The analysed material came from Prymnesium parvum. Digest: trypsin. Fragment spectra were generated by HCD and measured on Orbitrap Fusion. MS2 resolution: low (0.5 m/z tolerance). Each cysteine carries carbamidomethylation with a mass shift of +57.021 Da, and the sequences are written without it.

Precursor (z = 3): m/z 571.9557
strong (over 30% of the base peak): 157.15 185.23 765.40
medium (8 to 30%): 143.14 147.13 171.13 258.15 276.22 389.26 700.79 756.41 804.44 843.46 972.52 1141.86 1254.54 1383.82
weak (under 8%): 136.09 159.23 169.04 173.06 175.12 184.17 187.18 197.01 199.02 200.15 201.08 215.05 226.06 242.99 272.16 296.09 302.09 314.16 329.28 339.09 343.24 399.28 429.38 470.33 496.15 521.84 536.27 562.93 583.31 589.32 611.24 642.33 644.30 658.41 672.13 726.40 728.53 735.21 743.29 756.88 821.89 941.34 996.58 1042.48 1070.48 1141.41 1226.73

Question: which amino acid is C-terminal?
Lysine, i.e. K.

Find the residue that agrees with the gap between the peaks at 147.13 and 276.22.
Delta = 129.09; match: glutamate (E) (residue mass 129.04).

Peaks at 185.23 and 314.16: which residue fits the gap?
Measured gap 128.93 versus residue mass 129.04: a match to glutamate (E).

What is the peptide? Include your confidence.
* ALEIRPDDSQEAIEK (confidence 0.99)

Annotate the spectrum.
* 147.13 = y1+
* 157.15 = a2+
* 185.23 = b2+
* 258.15 = y2-H2O+
* 276.22 = y2+
* 296.09 = b3-H2O+
* 314.16 = b3+
* 389.26 = y3+
* 399.28 = a4+
* 583.31 = b5+
* 589.32 = y5+
* 644.30 = y11++
* 700.79 = y12++
* 756.41 = y13-H2O++
* 765.40 = y13++
* 804.44 = y7+
* 821.89 = y14++
* 1254.54 = b11+

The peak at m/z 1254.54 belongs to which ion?
Peak m/z 1254.54 -> b11+: the first 11 residues (ALEIRPDDSQE), charge 1+.

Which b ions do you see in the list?
b2, b3, b5 and b11.

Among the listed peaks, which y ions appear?
y1, y2, y3, y5, y7, y11, y12, y13 and y14.

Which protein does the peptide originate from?
Tudor domain-containing protein (AB1Y20_000828, A0AB34KB73), residues 199 to 213.